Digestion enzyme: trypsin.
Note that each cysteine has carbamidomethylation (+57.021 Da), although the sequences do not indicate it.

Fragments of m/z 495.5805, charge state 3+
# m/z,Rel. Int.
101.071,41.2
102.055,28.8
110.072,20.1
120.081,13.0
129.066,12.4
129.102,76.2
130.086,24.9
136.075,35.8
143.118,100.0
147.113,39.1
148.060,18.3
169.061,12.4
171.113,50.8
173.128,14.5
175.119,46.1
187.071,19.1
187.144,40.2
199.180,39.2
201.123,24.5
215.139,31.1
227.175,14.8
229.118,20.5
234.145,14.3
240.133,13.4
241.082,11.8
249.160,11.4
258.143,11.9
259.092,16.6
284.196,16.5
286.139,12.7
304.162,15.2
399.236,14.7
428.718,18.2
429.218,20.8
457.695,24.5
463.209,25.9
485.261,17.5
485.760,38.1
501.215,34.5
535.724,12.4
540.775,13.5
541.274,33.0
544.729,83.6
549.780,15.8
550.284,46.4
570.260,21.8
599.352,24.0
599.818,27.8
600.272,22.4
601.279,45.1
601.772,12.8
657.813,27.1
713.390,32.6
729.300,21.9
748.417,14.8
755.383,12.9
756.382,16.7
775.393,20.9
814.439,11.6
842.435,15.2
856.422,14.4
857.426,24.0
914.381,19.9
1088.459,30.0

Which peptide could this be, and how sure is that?
AVLLSSGQEHCQR (0.99)

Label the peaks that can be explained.
101.071,imm Q
102.055,imm E
110.072,imm H
143.118,a2
171.113,b2
175.119,y1
284.196,b3
457.695,y7²⁺
463.209,y3
501.215,y8²⁺
535.724,y9-H2O²⁺
544.729,y9²⁺
600.272,y4
601.279,y10²⁺
657.813,y11²⁺
729.300,y5
914.381,y7
1088.459,y9
Probable second peptide in the scan: EGVVEITGKHEER (3+, m/z 494.92): b2 187.071, b3 286.139, y2 304.162, y4 570.260, y6 755.383, y7 856.422